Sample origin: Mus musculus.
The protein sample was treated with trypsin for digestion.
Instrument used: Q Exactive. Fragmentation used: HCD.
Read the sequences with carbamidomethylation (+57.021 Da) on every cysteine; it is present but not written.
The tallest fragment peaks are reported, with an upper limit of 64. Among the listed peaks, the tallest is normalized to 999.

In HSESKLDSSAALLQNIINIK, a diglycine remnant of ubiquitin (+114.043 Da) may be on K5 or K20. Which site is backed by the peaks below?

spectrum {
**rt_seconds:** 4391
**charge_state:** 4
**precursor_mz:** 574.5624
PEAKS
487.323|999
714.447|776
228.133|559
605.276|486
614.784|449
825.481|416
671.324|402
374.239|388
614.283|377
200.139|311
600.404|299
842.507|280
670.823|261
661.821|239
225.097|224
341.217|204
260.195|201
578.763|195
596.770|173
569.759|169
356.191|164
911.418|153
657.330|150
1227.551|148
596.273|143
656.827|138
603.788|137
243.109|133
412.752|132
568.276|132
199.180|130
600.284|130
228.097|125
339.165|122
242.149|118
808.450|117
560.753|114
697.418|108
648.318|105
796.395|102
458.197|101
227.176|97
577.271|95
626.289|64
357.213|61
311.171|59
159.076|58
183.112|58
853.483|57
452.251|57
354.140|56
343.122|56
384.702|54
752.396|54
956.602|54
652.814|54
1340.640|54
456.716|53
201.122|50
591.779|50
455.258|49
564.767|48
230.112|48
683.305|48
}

The modification is placed on K5, which gives HSESK(gg)LDSSAALLQNIINIK. The signal assigned to y4 at 487.323, y5 at 600.404 and b11^2 at 614.283 is compatible with K5 and not with K20.

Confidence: confident
Explained peaks: 159.08 internal-SA | 199.18 internal-LL-28 | 200.14 internal-NI-28 | 225.10 b2 | 227.18 internal-LL | 228.13 internal-NI | 230.11 internal-SAA | 242.15 internal-LQ | 243.11 internal-QN | 260.20 y2 | 341.22 internal-NII | 354.14 b3 | 356.19 internal-LQN | 357.21 y3-17 | 374.24 y3 | 455.26 internal-NIIN | 487.32 y4 | 569.76 b10-18^2 | 578.76 b10^2 | 600.40 y5 | 605.28 b11-18^2 | 614.28 b11^2 | 614.78 b11^2+i | 661.82 b12-18^2 | 670.82 b12^2 | 671.32 b12^2+i | 683.31 b5 | 697.42 y6-17 | 714.45 y6 | 796.40 b6 | 825.48 y7-17 | 842.51 y7 | 911.42 b7 | 1227.55 b11 | 1340.64 b12